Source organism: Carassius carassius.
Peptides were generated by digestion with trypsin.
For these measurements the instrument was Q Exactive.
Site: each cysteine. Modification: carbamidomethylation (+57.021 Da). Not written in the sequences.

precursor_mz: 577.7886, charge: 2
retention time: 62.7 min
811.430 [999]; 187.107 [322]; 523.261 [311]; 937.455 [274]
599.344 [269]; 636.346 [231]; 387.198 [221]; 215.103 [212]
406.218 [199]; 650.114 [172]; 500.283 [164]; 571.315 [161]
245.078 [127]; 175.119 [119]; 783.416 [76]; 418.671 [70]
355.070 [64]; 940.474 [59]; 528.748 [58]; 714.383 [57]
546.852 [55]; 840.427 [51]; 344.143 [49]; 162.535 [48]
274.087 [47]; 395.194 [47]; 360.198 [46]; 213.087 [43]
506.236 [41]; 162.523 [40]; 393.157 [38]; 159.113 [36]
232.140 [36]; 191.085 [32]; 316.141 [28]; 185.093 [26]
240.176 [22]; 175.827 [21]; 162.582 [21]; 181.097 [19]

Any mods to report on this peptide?
Nope.

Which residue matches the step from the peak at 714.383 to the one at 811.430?
Gap of 97.047 observed, consistent with residue mass 97.053 for proline (P).

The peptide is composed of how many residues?
It contains 10 residues.

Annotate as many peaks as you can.
ion	m/z
y1 +R	175.119
y3 +PD	387.198
y4 +L	500.283
y5 +V	599.344
y6 +D	714.383
y7 +P	811.430
y7²⁺	406.218
y8 +E	940.474
b2 +DV	215.103
b3 +E	344.143
a2	187.107
int. PD-CO	185.093
int. PD	213.087

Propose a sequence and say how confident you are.
DVEPDVLPDR
How sure: near certain

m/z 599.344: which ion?
The ion y5 accounts for m/z 599.344: the last 5 residues (VLPDR), charge 1+.

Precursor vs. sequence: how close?
Referenced to the computed m/z of 577.7880, the error is +1.0 ppm.

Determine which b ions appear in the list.
b2 and b3.

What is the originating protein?
A-kinase anchor protein 9 (LOC113061950, A0A6P6LRW7, Carassius auratus), residues 989 to 998.